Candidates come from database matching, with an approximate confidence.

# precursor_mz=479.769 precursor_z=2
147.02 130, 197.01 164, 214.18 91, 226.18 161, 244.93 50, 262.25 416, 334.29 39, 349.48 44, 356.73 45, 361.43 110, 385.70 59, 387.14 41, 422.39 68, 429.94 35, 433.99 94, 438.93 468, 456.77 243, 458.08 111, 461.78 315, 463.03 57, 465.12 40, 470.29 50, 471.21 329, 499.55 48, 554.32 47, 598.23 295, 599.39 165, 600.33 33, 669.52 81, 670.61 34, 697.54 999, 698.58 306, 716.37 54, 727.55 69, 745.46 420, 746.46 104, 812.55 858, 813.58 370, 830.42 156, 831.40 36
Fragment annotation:
* 147.02 = y1+ +K
* 262.25 = y2+ +D
* 361.43 = y3+ +V
* 745.46 = y7+
* 214.18 = b2+ +GR
* 499.55 = b5+ +PST
* 598.23 = b6+ +V
* 697.54 = b7+ +V
* 812.55 = b8+ +D
* 727.55 = y7-H2O+
* 197.01 = b2-NH3+
* 669.52 = a7+
* 471.21 = p-H2O++
* 698.58 = b7+ isotope
* 746.46 = y7+ isotope
* 813.58 = b8+ isotope
Top candidate: GRPSTVVDK, probability 98%
Bonds covered: 5 of 8 | Measured neutral mass: 957.523 Da | Residues whose order the peaks leave open: G1-R2, P3-T5

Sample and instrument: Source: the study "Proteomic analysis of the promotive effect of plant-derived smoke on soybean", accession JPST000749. Experimental condition: organism: Glycine max (soybean). For digestion, trypsin was used. The data come from LTQ Orbitrap. Expect fragment mass errors of up to 0.5 m/z.